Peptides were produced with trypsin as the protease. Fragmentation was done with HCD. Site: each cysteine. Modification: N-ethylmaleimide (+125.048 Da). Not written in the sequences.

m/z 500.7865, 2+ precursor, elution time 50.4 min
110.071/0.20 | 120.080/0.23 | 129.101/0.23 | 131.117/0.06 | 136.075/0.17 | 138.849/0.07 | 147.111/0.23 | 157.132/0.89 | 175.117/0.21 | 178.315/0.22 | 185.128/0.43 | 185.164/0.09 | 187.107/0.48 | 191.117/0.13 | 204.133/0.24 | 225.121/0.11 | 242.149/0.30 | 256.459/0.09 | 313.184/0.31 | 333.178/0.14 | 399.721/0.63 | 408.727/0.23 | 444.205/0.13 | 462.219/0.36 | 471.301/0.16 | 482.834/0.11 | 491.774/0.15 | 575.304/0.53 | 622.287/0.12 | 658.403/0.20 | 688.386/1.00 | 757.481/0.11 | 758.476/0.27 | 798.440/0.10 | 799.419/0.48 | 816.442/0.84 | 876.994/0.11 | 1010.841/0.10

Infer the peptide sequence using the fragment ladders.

From precursor m/z 500.7865 and charge 2+, the neutral mass comes to 999.558 Da.

y ions read from the C-terminal end; the starting point is water plus a proton (19.018):
y1 147.111: +128.093 = K
y2 204.133: +57.022 = G
y3 333.178: +129.045 = E
y4 462.219: +129.041 = E
y5 575.304: +113.085 = L/I
y6 688.386: +113.082 = L/I
y7 816.442: +128.056 = Q
Last y ion to MH+: 184.12 = possibly A + L/I (order not shown)

The b ladder begins at 1.007 (a proton) and is read from the N-terminus:
b2 185.128: +184.121 = possibly A + L/I (order not shown)
b3 313.184: +128.056 = Q

These singly charged ions give only part of the sequence: [184.121]QLLEEGK. L stands for leucine or isoleucine, which have the same mass.

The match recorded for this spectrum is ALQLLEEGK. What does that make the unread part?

184.121 Da is AL, whose residues add up to 184.121.
The peptide's calculated mass is 999.560 Da.

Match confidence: high
Ions assigned: 688.386 y6, 157.132 a2, 816.442 y7, 399.721 y7-H2O 2+, 575.304 y5, 187.107 y2-NH3, 799.419 y7-NH3, 185.128 b2, 462.219 y4, 313.184 b3, 242.149 int. LQ, 204.133 y2, 129.101 y1-H2O, 408.727 y7 2+, 147.111 y1, 491.774 precursor-H2O 2+, 333.178 y3, 444.205 y4-H2O, 798.440 y7-H2O